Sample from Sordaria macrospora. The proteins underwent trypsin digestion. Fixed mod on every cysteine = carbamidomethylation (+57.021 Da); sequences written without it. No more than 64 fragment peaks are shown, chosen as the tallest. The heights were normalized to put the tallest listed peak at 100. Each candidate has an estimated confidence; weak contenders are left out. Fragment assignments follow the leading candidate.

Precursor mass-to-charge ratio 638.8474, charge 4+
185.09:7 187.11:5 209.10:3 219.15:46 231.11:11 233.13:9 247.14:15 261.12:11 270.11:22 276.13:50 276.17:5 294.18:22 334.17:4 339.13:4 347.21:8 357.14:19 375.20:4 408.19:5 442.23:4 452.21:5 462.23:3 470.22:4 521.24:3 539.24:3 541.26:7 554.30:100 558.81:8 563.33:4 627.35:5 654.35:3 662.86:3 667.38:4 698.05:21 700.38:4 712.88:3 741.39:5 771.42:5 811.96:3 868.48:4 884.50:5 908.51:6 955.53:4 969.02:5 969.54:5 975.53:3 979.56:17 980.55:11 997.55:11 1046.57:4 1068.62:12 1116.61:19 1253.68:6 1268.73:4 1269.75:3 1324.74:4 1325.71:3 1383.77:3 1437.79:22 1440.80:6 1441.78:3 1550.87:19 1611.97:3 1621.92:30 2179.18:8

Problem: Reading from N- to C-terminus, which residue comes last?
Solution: K = lysine.

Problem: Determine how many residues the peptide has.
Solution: 24 amino acid residues.

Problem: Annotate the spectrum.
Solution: 294.18 = y2 +FK, 554.30 = y4 +PY, 667.38 = y5 +I, 908.51 = y7 +QL, 979.56 = y8 +A, 1116.61 = y9 +H, 558.81 = y9 2+, 1253.68 = y10 +H, 627.35 = y10 2+, 1324.74 = y11 +A, 662.86 = y11 2+, 1437.79 = y12 +I, 1550.87 = y13 +I, 1621.92 = y14 +A, 969.02 = y17 2+ +DSL, 997.55 = y18 2+ +G, 276.13 = b3 +GAF, 375.20 = b4 +V, 462.23 = b5 +S, 276.17 = y2-H2O, 654.35 = y11-NH3 2+, 347.21 = a4, 185.09 = SP internal, 187.11 = VS internal, 209.10 = AH internal, 219.15 = FV-CO internal, 233.13 = PY-CO internal, 247.14 = FV internal, 261.12 = PY internal, 270.11 = PGD internal, 334.17 = FVS internal, 357.14 = SPGD internal, 408.19 = PYF internal, 470.22 = PGDSL internal, 541.26 = PGDSLA internal

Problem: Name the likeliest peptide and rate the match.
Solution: GAFVSPGDSLAIIAHHAQLIPYFK, very strong

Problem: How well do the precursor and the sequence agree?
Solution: Since the calculated m/z is 638.8470, the error works out to +0.7 ppm.

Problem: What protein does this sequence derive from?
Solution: Phosphoglucomutase (SMACR_04221, A0A8S8ZTC5), residues 291 to 314.